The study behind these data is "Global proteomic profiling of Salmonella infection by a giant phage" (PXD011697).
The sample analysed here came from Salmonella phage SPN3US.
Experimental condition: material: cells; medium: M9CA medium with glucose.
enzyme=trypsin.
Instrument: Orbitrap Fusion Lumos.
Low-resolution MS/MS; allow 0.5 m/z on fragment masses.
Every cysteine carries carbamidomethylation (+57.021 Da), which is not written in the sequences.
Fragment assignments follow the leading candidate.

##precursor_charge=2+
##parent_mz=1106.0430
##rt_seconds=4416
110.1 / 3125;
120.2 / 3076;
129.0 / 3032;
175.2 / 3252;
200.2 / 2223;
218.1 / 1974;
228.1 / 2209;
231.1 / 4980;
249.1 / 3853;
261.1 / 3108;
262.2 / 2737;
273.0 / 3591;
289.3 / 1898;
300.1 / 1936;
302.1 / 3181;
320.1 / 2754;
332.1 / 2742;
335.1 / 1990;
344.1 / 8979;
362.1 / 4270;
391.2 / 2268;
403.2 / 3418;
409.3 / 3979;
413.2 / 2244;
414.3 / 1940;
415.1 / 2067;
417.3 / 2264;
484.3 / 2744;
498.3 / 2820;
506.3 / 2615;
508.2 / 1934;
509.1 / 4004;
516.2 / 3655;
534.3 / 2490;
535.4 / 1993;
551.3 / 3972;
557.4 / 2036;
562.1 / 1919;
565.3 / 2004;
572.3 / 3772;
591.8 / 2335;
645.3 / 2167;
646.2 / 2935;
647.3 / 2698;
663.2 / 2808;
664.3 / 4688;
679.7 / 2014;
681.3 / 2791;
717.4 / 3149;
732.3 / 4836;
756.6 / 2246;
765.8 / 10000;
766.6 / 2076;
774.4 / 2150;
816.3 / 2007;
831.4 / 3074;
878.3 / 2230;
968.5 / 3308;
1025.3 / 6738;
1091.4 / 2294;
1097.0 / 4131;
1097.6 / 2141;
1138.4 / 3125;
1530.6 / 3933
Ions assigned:
175.2: y1
409.3: y3
572.3: y4
732.3: y5
831.4: y6
968.5: y7
1025.3: y8
1138.4: y9
717.4: y12++
1530.6: y13
765.8: y13++
816.3: y14++
249.1: b2
362.1: b3
509.1: b4
681.3: b6
391.2: y3-H2O
231.1: b2-H2O
344.1: b3-H2O
562.1: b5-H2O
663.2: b6-H2O
1097.0: p-H2O++
110.1: immonium H
Assignment: FTLFATPGHTLGHVCYFSR
Probability correct: 99%
Modifications: only the fixed ones
Elemental formula: C103H147N27O26S
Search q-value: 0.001
Observed mass: 2210.071 Da
Stretches of unproven order: F1-T2, G8-T10, F17-S18